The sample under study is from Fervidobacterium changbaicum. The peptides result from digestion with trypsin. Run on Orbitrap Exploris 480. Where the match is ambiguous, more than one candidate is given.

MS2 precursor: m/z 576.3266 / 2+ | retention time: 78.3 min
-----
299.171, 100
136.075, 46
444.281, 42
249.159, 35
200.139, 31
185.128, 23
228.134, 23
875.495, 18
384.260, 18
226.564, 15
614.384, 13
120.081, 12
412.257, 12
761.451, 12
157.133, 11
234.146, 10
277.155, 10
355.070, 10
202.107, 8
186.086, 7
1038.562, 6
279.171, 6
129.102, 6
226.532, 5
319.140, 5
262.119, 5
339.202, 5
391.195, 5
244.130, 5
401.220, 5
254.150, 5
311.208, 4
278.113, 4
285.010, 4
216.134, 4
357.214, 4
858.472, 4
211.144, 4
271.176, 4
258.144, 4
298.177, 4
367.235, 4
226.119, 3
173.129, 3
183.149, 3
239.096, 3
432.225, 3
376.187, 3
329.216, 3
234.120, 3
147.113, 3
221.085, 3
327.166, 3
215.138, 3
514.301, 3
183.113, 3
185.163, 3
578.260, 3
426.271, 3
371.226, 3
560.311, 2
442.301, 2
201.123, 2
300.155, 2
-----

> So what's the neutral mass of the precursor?
Taking the proton mass 1.00728 off the m/z and then multiplying by 2 gives 1150.639 Da.

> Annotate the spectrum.
- 120.081: imm(F)
- 129.102: y1-H2O
- 136.075: imm(Y)
- 147.113: y1
- 216.134: y2-H2O
- 234.146: y2
- 249.159: a2
- 277.155: b2
- 298.177: internal-PLS
- 319.140: internal-NFG
- 329.216: y3-H2O
- 391.195: b3
- 426.271: y4-H2O
- 432.225: internal-NFGL
- 444.281: y4
- 578.260: b5-NH3
- 614.384: y6
- 761.451: y7
- 858.472: y8-NH3
- 875.495: y8
- 1038.562: y9

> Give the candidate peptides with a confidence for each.
IYNFGLPLSK 99%

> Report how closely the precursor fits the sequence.
m/z (calc) = 576.3266; error = 0.0 ppm.

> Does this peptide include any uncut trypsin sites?
None.